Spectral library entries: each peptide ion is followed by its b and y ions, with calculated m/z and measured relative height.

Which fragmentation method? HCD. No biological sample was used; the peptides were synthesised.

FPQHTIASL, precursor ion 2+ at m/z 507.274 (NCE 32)
110.071(80) <immonium H>
132.102(629) <y1>
219.134(999) <y2>
245.128(60) <b2>
290.171(80) <y3>
306.150(150) <b5++>
362.692(70) <b6++>
373.187(20) <b3>
398.211(90) <b7++>
433.740(60) <y8++>
441.727(40) <b8++>
510.246(180) <b4>
611.294(360) <b5>
641.362(50) <y6>
724.378(220) <b6>
795.415(290) <b7>
866.473(80) <y8>
882.447(110) <b8>

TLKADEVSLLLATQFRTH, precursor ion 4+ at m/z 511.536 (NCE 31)
156.077(629) <y1>
257.124(40) <y2>
325.179(30) <y8+++>
344.680(30) <y5++>
395.204(410) <y6++>
413.226(90) <y3>
422.724(50) <b8++>
430.722(689) <y7++>
479.266(60) <b9++>
487.264(999) <y8++>
529.298(40) <b5>
535.808(30) <b10++>
543.806(549) <y9++>
560.294(280) <y4>
600.348(160) <y10++>
643.864(150) <y11++>
658.341(470) <b6>
688.353(220) <y5>
757.409(200) <b7>
789.400(400) <y6>
844.441(280) <b8>
860.437(470) <y7>
957.525(190) <b9>
973.521(140) <y8>

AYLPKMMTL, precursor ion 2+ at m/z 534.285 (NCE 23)
132.102(130) <y1>
233.150(90) <y2>
235.108(609) <b2>
348.192(180) <b3>
360.693(70) <y6++>
417.235(210) <y7++>
623.326(30) <y5>
720.378(999) <y6>
833.462(320) <y7>
835.420(60) <b7>
936.468(110) <b8>

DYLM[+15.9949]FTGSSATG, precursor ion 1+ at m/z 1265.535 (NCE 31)
279.098(440) <b2>
392.182(999) <b3>
539.217(959) <b4>
580.257(150) <y7>
686.285(240) <b5>
727.326(80) <y8>
787.333(170) <b6>
844.355(90) <b7>
931.387(80) <b8>

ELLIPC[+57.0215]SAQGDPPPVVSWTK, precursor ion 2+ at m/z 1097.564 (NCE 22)
243.134(60) <b2>
248.160(10) <y2>
356.218(330) <b3>
434.240(20) <y3>
469.302(190) <b4>
521.272(90) <y4>
620.340(30) <y5>
816.461(10) <y7>
863.417(999) <y16++>
884.455(30) <b8>
913.514(20) <y8>
919.959(100) <y17++>
976.501(30) <y18++>
1010.567(559) <y9>
1069.535(70) <b10>
1125.594(20) <y10>
1182.615(60) <y11>
1184.562(180) <b11>
1310.674(30) <y12>
1381.711(20) <y13>
1468.743(20) <y14>
1673.857(20) <b16>
1725.827(320) <y16>

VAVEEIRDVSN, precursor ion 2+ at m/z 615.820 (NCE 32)
133.061(350) <y1>
171.113(839) <b2>
220.093(340) <y2>
270.181(150) <b3>
399.224(60) <b4>
456.743(40) <b8++>
528.266(40) <b5>
530.767(20) <y9++>
590.289(230) <y5>
703.373(380) <y6>
797.452(40) <b7>
832.416(579) <y7>
912.479(260) <b8>
961.458(999) <y8>
1011.547(210) <b9>
1060.527(659) <y9>
1098.579(140) <b10>
1131.564(280) <y10>

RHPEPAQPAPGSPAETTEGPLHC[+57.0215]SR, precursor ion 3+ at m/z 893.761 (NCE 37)
175.119(300) <y1>
280.124(110) <y4++>
294.167(230) <b2>
309.161(190) <b5++>
344.680(130) <b6++>
408.709(609) <b7++>
422.182(210) <y3>
457.236(170) <b8++>
520.263(559) <b4>
559.241(280) <y4>
688.353(200) <b6>
769.377(380) <y6>
816.411(999) <b7>
826.399(729) <y7>
848.391(170) <y16++>
955.441(430) <y8>
984.501(669) <b9>
1056.489(360) <y9>
1157.537(410) <y10>
1225.607(160) <b12>
1286.579(160) <y11>
1357.616(160) <y12>
1454.669(270) <y13>
1695.776(280) <y16>

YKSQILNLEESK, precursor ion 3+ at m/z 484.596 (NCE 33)
147.113(110) <y1>
234.145(430) <y2>
254.132(20) <b4++>
292.166(160) <b2>
303.161(30) <y5++>
310.674(50) <b5++>
363.187(270) <y3>
367.216(10) <b6++>
379.198(40) <b3>
492.230(490) <y4>
507.256(300) <b4>
605.314(430) <y5>
620.340(519) <b5>
644.859(20) <y11++>
719.357(999) <y6>
733.424(60) <b6>
832.441(210) <y7>
847.467(60) <b7>
945.525(20) <y8>

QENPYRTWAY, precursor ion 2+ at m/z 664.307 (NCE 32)
182.081(500) <y1>
253.118(160) <y2>
258.108(200) <b2>
372.151(80) <b3>
478.735(100) <y7++>
573.770(70) <b9++>
696.346(140) <y5>
788.369(40) <b6>
859.410(130) <y6>
889.416(150) <b7>
956.462(999) <y7>
1070.505(579) <y8>
1075.496(40) <b8>
1146.533(60) <b9>
1199.548(80) <y9>

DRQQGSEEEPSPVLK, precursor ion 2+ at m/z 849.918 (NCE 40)
147.113(519) <y1>
260.197(639) <y2>
272.135(150) <b2>
359.265(70) <y3>
400.194(100) <b3>
401.178(30) <b7++>
456.318(280) <y4>
465.699(30) <b8++>
528.253(140) <b4>
530.221(20) <b9++>
543.350(50) <y5>
578.747(20) <b10++>
585.274(90) <b5>
640.403(70) <y6>
672.306(110) <b6>
801.349(420) <b7>
930.391(589) <b8>
1059.434(999) <b9>
1156.487(50) <b10>
1243.519(450) <b11>
1340.571(20) <b12>
1439.640(70) <b13>

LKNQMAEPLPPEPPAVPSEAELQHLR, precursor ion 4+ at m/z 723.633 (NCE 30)
175.119(70) <y1>
242.186(30) <b2>
288.203(30) <y2>
333.706(30) <y5++>
425.262(80) <y3>
433.746(50) <y7++>
456.734(80) <b8++>
482.928(10) <y13+++>
515.279(180) <y14+++>
541.783(20) <y9++>
553.320(120) <y4>
561.802(20) <b10++>
590.309(360) <y10++>
590.644(30) <y16+++>
615.328(30) <b5>
622.995(999) <y17+++>
639.844(20) <y11++>
666.405(110) <y5>
686.365(40) <b6>
723.376(180) <b13++>
723.889(240) <y13++>
772.415(809) <y14++>
795.447(70) <y6>
815.408(170) <b7>
836.936(20) <y15++>
866.484(100) <y7>
885.463(120) <y16++>
912.461(60) <b8>
933.989(440) <y17++>
995.527(30) <y8>
1025.545(410) <b9>
1082.559(60) <y9>
1179.612(290) <y10>
1348.693(30) <b12>
1349.717(40) <y12>
1446.770(20) <y13>

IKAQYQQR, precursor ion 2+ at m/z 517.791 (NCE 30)
175.119(60) <y1>
242.186(160) <b2>
303.178(30) <y2>
313.223(50) <b3>
431.236(50) <y3>
461.249(599) <y7++>
594.299(130) <y4>
722.358(190) <y5>
793.395(999) <y6>
921.490(20) <y7>

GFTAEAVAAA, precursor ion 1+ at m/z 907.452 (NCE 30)
306.145(330) <b3>
377.182(400) <b4>
506.225(390) <b5>
577.262(999) <b6>
676.330(350) <b7>
747.367(250) <b8>